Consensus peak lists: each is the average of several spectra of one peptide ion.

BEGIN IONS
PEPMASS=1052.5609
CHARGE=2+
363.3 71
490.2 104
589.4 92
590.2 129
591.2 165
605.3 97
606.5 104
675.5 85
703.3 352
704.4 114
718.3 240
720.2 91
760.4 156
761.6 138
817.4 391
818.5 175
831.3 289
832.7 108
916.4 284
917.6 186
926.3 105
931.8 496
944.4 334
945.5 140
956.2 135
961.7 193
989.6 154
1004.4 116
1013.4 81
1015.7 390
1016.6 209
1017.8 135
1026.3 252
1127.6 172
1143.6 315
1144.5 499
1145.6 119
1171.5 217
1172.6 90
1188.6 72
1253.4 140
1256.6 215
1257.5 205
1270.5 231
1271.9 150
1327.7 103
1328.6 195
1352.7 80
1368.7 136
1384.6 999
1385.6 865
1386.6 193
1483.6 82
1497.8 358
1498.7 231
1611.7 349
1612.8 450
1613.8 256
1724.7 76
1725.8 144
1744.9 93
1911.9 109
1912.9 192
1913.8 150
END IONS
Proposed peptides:
  QNHINLGAIQVVVLDEADR, probability 99%
Bonds covered: 14 of 18
Protein: ATP-dependent RNA helicase RhlB (rhlB, P0A8J8)
Organism: Escherichia coli
Assigned peaks: y13 (1384.6); y13 iso1 (1385.6); y17++ (931.8); y7 (817.4); y9 (1015.7); y14 (1497.8); b6-NH3 (703.3); y15 (1611.7); b9-NH3 (944.4); y10 (1143.6); b8-NH3 (831.3); y8 (916.4); y6 (718.3); y14 iso1 (1498.7); b11-NH3 (1171.5); y11 (1256.6); y9 iso1 (1016.6); y11 iso1 (1257.5); b9 (961.7); b18-NH3 (1912.9); y8 iso1 (917.6); y7 iso1 (818.5); b7-NH3 (760.4); b18-NH3 iso1 (1913.8); b16-H2O (1725.8); b9-NH3 iso1 (945.5); b13-H2O (1368.7); b5-NH3 (590.2); b6-NH3 iso1 (704.4); b18-H2O (1911.9); y4 (490.2); y12 (1327.7); y5 (605.3); b5-H2O (589.4); b6 (720.2); b11-NH3 iso1 (1172.6); y16 (1724.7); b11 (1188.6); b3-NH3 (363.3)

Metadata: The biological material was derived from Escherichia coli. MS/MS fragmentation: CID. Fragments were measured at unit resolution, so match them within 0.5 m/z.